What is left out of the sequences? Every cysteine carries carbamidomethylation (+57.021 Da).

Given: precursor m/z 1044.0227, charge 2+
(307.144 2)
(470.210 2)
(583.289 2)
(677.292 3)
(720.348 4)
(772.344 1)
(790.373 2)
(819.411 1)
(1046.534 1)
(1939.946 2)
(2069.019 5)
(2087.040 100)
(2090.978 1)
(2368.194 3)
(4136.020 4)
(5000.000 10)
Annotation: 307.144 is y2 | 470.210 is y3 | 583.289 is y4 | 720.348 is y5 | 819.411 is y6 | 1939.946 is y16 | 677.292 is b6 | 790.373 is b7 | 2087.040 is precursor
Best match: FSNEQALLHDLVHIYCK [0.90]
Elemental formula: C94H143N25O27S
Theoretical neutral mass: 2086.0306 Da
Mass error: +0.1 ppm
Share of listed intensity explained: 82%
Backbone bonds with an ion: 8 of 16
Neutral mass: 2086.031 Da
Residues whose order the peaks leave open: S2-A6, L8-L11, C16-K17

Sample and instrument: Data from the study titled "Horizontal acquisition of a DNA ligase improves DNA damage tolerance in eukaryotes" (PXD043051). Sample species: Adineta vaga. Experimental condition: material: whole animal soluble protein extract. The proteins were cleaved with trypsin. Instrument: timsTOF Pro.